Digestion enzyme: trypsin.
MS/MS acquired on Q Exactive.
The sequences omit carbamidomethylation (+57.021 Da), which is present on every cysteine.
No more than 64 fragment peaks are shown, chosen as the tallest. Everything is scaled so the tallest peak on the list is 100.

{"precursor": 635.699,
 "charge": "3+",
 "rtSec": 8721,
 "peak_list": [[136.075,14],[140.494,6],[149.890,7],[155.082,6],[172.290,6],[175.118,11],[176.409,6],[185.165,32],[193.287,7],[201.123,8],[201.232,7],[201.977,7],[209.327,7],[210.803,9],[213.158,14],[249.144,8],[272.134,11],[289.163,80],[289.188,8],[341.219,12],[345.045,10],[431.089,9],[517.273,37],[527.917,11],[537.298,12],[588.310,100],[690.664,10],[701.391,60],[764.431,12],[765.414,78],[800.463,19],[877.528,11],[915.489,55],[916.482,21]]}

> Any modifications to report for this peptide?
Negative.

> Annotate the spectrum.
y1 +R (175.118), y2 +N (289.163), y4 +LD (517.273), y5 +A (588.310), y6 +L (701.391), y7 +V (800.463), y8 +D (915.489), b2 +VL (213.158), b3 +Q (341.219), b8 (764.431), y2-NH3 (272.134), a2 (185.165)

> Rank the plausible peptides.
{"VLQPPAGTLLDVLALDNR": "99%"}

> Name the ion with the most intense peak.
m/z 588.310 is identified as y5, representing the last 5 residues (ALDNR), charge 1+.